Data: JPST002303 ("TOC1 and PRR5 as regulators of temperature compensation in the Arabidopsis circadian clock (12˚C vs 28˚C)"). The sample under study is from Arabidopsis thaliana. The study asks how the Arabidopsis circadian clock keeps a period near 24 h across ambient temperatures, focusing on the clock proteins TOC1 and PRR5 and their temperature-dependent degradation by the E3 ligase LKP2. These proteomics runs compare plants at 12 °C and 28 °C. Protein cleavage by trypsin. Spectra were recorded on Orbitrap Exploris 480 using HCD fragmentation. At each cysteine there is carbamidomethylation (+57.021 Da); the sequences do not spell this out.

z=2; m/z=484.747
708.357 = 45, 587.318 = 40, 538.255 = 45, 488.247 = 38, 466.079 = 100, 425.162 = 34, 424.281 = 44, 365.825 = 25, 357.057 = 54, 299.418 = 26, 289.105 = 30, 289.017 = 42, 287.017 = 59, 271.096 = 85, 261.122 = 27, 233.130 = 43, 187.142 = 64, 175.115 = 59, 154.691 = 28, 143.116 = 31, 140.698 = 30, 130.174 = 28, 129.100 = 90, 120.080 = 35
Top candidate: M[Oxidation]LAVAYER [0.90]
Mods: oxidation on M1
Calculated mass: 967.4797 Da
Share of listed intensity explained: 15%
Backbone bonds with an ion: 2 of 7
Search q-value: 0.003
Residues the ladder does not order: M1-L2, A3-V4, A5-R8
Fragment ions:
233.13 a2
261.12 b2
538.26 y4
708.36 y6